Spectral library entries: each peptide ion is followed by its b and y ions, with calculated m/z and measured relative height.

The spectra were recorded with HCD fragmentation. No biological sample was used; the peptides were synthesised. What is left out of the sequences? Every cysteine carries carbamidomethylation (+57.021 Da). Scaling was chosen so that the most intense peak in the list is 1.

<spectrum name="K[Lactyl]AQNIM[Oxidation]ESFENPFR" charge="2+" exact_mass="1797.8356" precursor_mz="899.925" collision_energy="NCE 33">
<mz_values>175.119 272.160 322.187 400.219 419.240 514.262 533.283 627.346 662.326 809.394 896.426 1025.469 1172.504 1285.588 1399.631 1527.690</mz_values>
<intensity_values>0.841 0.826 0.142 0.941 0.926 0.323 0.677 0.392 0.188 0.426 0.919 1.000 0.822 0.329 0.392 0.185</intensity_values>
<assignment>"y1" "b2" "y2" "b3" "y3" "b4" "y4" "b5" "y5" "y6" "y7" "y8" "y9" "y10" "y11" "y12"</assignment>
</spectrum>

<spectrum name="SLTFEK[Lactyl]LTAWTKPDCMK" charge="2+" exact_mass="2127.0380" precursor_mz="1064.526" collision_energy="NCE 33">
<mz_values>147.113 201.123 278.153 302.171 449.239 578.282 891.482 1063.567 1249.646 1690.869</mz_values>
<intensity_values>0.297 1.000 0.177 0.864 0.155 0.861 0.146 0.104 0.084 0.088</intensity_values>
<assignment>"y1" "b2" "y2" "b3" "b4" "b5" "b7" "b9" "b10" "b14"</assignment>
</spectrum>

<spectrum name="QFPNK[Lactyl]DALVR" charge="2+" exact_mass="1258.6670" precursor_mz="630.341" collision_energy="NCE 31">
<mz_values>175.119 274.187 276.134 287.171 344.177 387.271 437.209 444.251 458.309 492.777 543.285 566.311 573.336 773.452 802.373 873.410 887.495 984.547 986.494 1085.563 1131.616</mz_values>
<intensity_values>0.421 0.088 0.149 0.026 0.014 0.043 0.012 0.061 0.168 0.906 0.008 0.125 0.156 0.137 0.008 0.012 0.237 1.000 0.004 0.015 0.010</intensity_values>
<assignment>"y1" "y2" "b2" "y5^2" "b5^2" "y3" "b7^2" "y7^2" "y4" "y8^2" "b9^2" "y9^2" "y5" "y6" "b6" "b7" "y7" "y8" "b8" "b9" "y9"</assignment>
</spectrum>

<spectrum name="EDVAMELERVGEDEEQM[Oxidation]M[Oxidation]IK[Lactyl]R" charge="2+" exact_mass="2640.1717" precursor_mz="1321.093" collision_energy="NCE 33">
<mz_values>175.119 344.145 546.223 675.265 788.349</mz_values>
<intensity_values>0.668 1.000 0.308 0.325 0.325</intensity_values>
<assignment>"y1" "b3" "b5" "b6" "b7"</assignment>
</spectrum>

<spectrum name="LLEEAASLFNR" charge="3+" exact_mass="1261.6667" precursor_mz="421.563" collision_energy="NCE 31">
<mz_values>175.119 218.619 227.175 275.161 289.162 318.677 356.218 436.230 485.261 549.314 556.298 627.335 636.346 707.383 714.367 778.421 827.451 907.463</mz_values>
<intensity_values>0.197 0.029 0.086 0.031 0.160 0.003 0.080 1.000 0.064 0.168 0.033 0.059 0.155 0.028 0.031 0.032 0.012 0.020</intensity_values>
<assignment>"y1" "y3^2" "b2" "y4^2" "y2" "y5^2" "b3" "y3" "b4" "y4" "b5" "b6" "y5" "y6" "b7" "y7" "b8" "y8"</assignment>
</spectrum>

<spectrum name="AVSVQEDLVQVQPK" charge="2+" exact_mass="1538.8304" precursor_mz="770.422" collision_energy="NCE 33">
<mz_values>147.113 171.113 244.166 258.145 357.213 471.293 485.272 734.904 1055.573</mz_values>
<intensity_values>0.166 0.040 1.000 0.030 0.025 0.234 0.092 0.035 0.597</intensity_values>
<assignment>"y1" "b2" "y2" "b3" "b4" "y4" "b5" "y13^2" "y9"</assignment>
</spectrum>

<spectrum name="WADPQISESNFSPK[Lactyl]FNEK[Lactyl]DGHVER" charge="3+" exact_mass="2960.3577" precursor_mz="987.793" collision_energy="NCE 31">
<mz_values>175.119 258.124 299.159 304.162 356.672 373.151 403.230 456.730 470.203 540.289 578.273 597.310 598.262 651.807 711.346 712.337 751.865 798.378 800.392 830.386 843.908 912.453 917.442 974.463 1014.453 1017.979 1041.496 1082.501 1126.017 1128.496 1155.539 1182.559 1211.545 1275.564 1295.114 1302.607 1329.609 1352.628 1502.723 1599.776 1686.808 1833.877</mz_values>
<intensity_values>0.757 0.319 0.033 0.550 0.039 0.867 0.341 0.039 0.104 0.162 0.153 0.549 0.230 0.359 0.463 0.603 0.218 0.086 1.000 0.016 0.450 0.449 0.130 0.076 0.034 0.040 0.399 0.165 0.467 0.230 0.537 0.288 0.054 0.037 0.315 0.505 0.137 0.041 0.016 0.684 0.101 0.039</intensity_values>
<assignment>"y1" "b2" "y5^2" "y2" "y6^2" "b3" "y3" "y7^2" "b4" "y4" "y9^2" "y5" "b5" "y10^2" "b6" "y6" "y11^2" "b7" "y12^2" "b14^2" "y13^2" "y7" "y14^2" "y15^2" "b9" "y16^2" "y8" "y17^2" "y18^2" "b10" "y9" "y19^2" "b20^2" "b11" "y21^2" "y10" "b22^2" "y22^2" "y11" "y12" "y13" "y14"</assignment>
</spectrum>